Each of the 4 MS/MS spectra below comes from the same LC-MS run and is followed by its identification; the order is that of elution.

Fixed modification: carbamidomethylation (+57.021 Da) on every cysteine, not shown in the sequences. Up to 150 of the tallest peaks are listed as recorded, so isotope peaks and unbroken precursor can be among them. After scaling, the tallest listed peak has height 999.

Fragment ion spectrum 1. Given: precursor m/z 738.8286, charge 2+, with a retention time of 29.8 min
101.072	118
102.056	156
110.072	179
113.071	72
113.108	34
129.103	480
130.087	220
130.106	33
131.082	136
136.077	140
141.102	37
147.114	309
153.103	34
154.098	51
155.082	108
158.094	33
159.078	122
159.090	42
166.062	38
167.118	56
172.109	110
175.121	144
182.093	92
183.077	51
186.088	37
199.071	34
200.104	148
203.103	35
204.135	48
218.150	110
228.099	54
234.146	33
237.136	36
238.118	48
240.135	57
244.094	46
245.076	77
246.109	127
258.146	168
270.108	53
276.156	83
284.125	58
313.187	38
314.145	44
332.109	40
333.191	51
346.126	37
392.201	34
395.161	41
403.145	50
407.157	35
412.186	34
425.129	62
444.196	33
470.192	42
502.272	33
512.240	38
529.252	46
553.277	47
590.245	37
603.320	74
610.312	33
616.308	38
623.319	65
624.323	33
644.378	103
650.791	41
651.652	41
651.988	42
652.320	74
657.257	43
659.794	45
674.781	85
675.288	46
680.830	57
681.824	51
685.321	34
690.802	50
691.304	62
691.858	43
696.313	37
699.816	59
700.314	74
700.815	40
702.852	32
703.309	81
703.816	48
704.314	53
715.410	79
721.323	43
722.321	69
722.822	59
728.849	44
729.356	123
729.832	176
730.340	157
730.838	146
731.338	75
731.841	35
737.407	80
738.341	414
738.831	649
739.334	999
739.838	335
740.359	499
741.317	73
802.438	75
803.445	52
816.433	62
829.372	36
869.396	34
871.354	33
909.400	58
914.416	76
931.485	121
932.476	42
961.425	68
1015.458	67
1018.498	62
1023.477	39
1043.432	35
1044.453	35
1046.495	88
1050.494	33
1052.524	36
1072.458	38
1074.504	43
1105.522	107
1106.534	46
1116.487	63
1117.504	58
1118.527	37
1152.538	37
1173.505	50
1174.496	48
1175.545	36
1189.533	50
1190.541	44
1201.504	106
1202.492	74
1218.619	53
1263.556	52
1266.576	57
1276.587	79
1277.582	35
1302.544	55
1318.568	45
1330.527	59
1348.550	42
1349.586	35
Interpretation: ASEDLNKEYEEK, carrying a sodium ion in place of a proton (+21.982 Da) at an undetermined site 0.90
Precursor neutral mass: 1475.643 Da
Fragment assignments: y1 = 147.11 | y2 = 276.16 | y4 = 590.25 | y7 = 961.43 | y8 = 1074.50 | y9 = 1189.53 | y10 = 1318.57 | y10++ = 659.79 | y11++ = 703.31 | b2 = 159.08 | b4 = 403.15 | b9 = 1050.49 | b10 = 1201.50 | b11 = 1330.53 | y1-H2O = 129.10 | y1-NH3 = 130.09 | y2-H2O = 258.15 | y6-H2O = 829.37 | y8-NH3++ = 529.25 | y10-H2O++ = 650.79 | b3-H2O = 270.11 | b8-H2O = 869.40 | b11-NH3++ = 657.26 | a2 = 131.08 | a10 = 1173.51 | a11 = 1302.54 | precursor-H2O++ = 729.83 | precursor++ = 738.83 | internal-SED = 332.11 | immonium E = 102.06 | immonium Y = 136.08 | y1-H2O M+1 = 130.11 | y11++ M+1 = 703.82 | y11++ M+2 = 704.31 | precursor-H2O++ M+1 = 730.34 | precursor-H2O++ M+2 = 730.84 | precursor-H2O++ M+3 = 731.34 | precursor++ M+1 = 739.33 | precursor++ M+2 = 739.84 | y9 M+1 = 1190.54

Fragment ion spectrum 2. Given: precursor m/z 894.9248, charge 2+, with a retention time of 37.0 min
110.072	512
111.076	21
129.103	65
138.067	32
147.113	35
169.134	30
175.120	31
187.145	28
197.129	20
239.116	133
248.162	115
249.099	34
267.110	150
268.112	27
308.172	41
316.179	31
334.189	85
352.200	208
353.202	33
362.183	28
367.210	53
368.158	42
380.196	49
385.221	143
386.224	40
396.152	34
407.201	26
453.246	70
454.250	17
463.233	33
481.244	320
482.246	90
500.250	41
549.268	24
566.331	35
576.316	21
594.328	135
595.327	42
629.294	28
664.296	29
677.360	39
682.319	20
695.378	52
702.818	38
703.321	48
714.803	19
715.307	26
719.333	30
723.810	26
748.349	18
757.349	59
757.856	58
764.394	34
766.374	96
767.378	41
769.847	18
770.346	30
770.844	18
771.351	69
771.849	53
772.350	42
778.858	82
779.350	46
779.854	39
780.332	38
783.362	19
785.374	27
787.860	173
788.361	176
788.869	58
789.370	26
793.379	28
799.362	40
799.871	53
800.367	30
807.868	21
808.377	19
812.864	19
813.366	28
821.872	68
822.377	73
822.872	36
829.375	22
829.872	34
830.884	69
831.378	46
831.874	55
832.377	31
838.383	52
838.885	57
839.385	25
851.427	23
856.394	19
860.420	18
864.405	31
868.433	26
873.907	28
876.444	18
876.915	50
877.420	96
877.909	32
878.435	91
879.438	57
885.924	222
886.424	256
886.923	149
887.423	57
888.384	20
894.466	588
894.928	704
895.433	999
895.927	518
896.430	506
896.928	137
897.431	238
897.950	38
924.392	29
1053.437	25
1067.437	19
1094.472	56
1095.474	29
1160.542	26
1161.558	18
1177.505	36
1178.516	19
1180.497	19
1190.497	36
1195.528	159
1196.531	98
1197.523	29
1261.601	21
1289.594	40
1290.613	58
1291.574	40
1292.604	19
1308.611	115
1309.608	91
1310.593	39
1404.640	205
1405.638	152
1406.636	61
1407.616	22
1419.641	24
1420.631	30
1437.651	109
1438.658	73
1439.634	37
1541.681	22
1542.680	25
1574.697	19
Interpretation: LTHEITSNIEEDHTK plus a sodium ion in place of a proton (+21.982 Da), site not determined 0.90
Precursor neutral mass: 1787.835 Da
Fragment assignments: y1 = 147.11 | y2 = 248.16 | y3 = 385.22 | y4 = 500.25 | y5 = 629.29 | y9 = 1094.47 | y10 = 1195.53 | y11 = 1308.61 | y12 = 1437.65 | y12++ = 719.33 | y13 = 1574.70 | y13++ = 787.86 | y14++ = 838.38 | b3 = 352.20 | b4 = 481.24 | b5 = 594.33 | b6 = 695.38 | b11 = 1289.59 | b12 = 1404.64 | b12++ = 702.82 | b13 = 1541.68 | b13++ = 771.35 | b14++ = 821.87 | y1-H2O = 129.10 | y3-H2O = 367.21 | y10-H2O = 1177.51 | y11-H2O = 1290.61 | y11-NH3 = 1291.57 | y12-H2O = 1419.64 | y12-NH3 = 1420.63 | y13-H2O++ = 778.86 | y13-NH3++ = 779.35 | y14-H2O++ = 829.38 | y14-NH3++ = 829.87 | b2-H2O = 197.13 | b3-H2O = 334.19 | b4-H2O = 463.23 | b5-H2O = 576.32 | b6-H2O = 677.36 | b7-H2O = 764.39 | b8-H2O = 878.44 | b14-H2O++ = 812.86 | b14-NH3++ = 813.37 | a2 = 187.15 | a4 = 453.25 | a5 = 566.33 | precursor-H2O++ = 885.92 | precursor++ = 894.93 | internal-TH = 239.12 | internal-HE-H2O = 249.10 | internal-HE = 267.11 | internal-HEI-H2O = 362.18 | internal-THE = 368.16 | internal-HEI = 380.20 | immonium H = 110.07 | immonium H M+1 = 111.08 | internal-HE M+1 = 268.11 | b3 M+1 = 353.20 | y3 M+1 = 386.22 | a4 M+1 = 454.25 | b4 M+1 = 482.25 | b5 M+1 = 595.33 | b12++ M+1 = 703.32 | b13++ M+1 = 771.85 | b13++ M+2 = 772.35 | y13-NH3++ M+1 = 779.85 | y13++ M+1 = 788.36 | y13++ M+2 = 788.87 | y13++ M+3 = 789.37 | b14++ M+1 = 822.38 | b14++ M+2 = 822.87 | y14++ M+1 = 838.89 | y14++ M+2 = 839.39 | b8-H2O M+1 = 879.44 | precursor-H2O++ M+1 = 886.42 | precursor-H2O++ M+2 = 886.92 | precursor-H2O++ M+3 = 887.42 | precursor++ M+1 = 895.43 | precursor++ M+2 = 895.93 | precursor++ M+3 = 896.43 | y9 M+1 = 1095.47 | y10-H2O M+1 = 1178.52 | y10 M+1 = 1196.53 | y11 M+1 = 1309.61 | b12 M+1 = 1405.64 | b12 M+2 = 1406.64 | y12 M+1 = 1438.66 | b13 M+1 = 1542.68

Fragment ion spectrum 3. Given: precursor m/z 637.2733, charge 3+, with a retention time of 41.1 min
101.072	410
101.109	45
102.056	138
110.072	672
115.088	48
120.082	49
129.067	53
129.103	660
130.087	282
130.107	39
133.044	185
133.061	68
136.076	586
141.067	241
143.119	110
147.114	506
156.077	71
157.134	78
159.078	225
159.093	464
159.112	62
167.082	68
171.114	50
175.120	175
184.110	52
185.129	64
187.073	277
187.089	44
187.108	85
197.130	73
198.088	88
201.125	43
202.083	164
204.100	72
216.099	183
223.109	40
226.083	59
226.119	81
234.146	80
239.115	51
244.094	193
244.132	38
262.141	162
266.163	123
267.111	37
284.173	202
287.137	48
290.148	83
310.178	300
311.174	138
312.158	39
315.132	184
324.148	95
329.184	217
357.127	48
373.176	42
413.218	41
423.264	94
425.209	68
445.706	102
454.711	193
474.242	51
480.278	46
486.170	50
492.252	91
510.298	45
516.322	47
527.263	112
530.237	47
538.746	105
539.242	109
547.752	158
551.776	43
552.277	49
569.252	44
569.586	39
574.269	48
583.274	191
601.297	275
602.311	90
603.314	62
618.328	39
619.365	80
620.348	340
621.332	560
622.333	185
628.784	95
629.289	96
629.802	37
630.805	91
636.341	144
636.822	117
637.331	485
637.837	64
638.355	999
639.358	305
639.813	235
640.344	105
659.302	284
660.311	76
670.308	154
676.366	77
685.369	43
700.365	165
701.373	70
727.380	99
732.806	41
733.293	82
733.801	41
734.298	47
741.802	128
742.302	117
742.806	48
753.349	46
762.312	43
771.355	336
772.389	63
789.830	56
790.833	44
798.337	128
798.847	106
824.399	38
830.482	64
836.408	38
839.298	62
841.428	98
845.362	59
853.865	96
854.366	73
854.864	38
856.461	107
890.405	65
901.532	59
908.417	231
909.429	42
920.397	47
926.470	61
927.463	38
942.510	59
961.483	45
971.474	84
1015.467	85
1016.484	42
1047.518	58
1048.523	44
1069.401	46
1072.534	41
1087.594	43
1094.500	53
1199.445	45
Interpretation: ADQLCNDTENSLNEHK with a sodium ion in place of a proton (+21.982 Da) (unlocalised) 0.90
Precursor neutral mass: 1908.798 Da
Fragment assignments: y1 = 147.11 | y2 = 284.17 | y3 = 413.22 | y4 = 527.26 | y5 = 640.34 | y6 = 727.38 | y7 = 841.43 | y12++ = 741.80 | y13++ = 798.34 | b2 = 187.07 | b3 = 315.13 | b7 = 839.30 | b9 = 1069.40 | y1-H2O = 129.10 | y1-NH3 = 130.09 | y2-H2O = 266.16 | y5-NH3++ = 312.16 | y7-NH3 = 824.40 | y12-H2O++ = 732.81 | y12-NH3++ = 733.29 | y13-NH3++ = 789.83 | y14-NH3++ = 853.87 | a2 = 159.08 | a3 = 287.14 | immonium Q = 101.07 | immonium K = 101.11 | immonium E = 102.06 | immonium H = 110.07 | immonium C(cam) = 133.04 | y1-H2O M+1 = 130.11 | y12-NH3++ M+1 = 733.80 | y12-NH3++ M+2 = 734.30 | y12++ M+1 = 742.30 | y12++ M+2 = 742.81 | y14-NH3++ M+1 = 854.37 | y14-NH3++ M+2 = 854.86

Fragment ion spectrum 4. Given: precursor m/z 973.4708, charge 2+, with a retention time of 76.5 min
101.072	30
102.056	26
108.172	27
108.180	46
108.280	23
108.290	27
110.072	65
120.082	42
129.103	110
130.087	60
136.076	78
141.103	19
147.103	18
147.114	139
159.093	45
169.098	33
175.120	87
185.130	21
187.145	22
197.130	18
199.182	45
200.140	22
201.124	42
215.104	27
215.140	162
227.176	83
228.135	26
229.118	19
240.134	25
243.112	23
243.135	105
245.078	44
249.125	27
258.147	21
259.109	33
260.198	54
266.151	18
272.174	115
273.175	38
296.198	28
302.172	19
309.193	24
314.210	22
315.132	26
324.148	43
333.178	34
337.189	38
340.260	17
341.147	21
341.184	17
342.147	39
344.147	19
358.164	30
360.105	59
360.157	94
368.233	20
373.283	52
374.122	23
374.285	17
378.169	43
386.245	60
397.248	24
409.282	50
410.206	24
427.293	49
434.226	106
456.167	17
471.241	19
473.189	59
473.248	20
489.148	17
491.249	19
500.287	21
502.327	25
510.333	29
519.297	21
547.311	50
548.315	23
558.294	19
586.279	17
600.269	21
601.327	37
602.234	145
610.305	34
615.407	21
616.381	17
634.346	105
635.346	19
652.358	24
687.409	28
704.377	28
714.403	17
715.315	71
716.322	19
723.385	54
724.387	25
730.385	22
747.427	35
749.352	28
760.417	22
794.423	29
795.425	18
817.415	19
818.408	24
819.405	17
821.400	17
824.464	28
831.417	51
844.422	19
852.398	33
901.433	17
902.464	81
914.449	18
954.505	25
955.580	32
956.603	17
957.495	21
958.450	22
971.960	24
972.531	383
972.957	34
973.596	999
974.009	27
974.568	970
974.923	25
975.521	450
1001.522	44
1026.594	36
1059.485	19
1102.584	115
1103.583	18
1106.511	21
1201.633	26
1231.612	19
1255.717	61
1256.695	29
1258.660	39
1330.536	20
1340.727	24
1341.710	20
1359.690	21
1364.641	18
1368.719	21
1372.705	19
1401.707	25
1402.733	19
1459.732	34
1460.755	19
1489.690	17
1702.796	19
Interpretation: EIVDEEDYQHANELIK with an M+1 precursor 0.90
PTMs: none; Precursor neutral mass: 1944.927 Da (M+1 peak)
Fragment assignments: y1 = 147.11 | y2 = 260.20 | y3 = 373.28 | y4 = 502.33 | y6 = 687.41 | y7 = 824.46 | y9++ = 558.29 | y14 = 1702.80 | b2 = 243.14 | b5 = 586.28 | b6 = 715.32 | y1-H2O = 129.10 | y1-NH3 = 130.09 | a1 = 102.06 | a2 = 215.14 | a3 = 314.21 | immonium Q = 101.07 | immonium H = 110.07 | immonium Y = 136.08 | y3 M+1 = 374.29 | b6 M+1 = 716.32

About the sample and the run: Sample organism: Candida albicans. The study examines how loss of the main mitochondrial RNA-degrading complex (mtEXO) changes the mitochondrial proteome of Candida albicans. Proteins from mitochondria isolated from mutant and control strains were compared by LC-MS/MS. Recorded for this sample: material: isolated mitochondria; extract: FASP trypsin digest. Proteolytic enzyme: trypsin. Fragment spectra were generated by HCD and measured on LTQ Orbitrap Elite.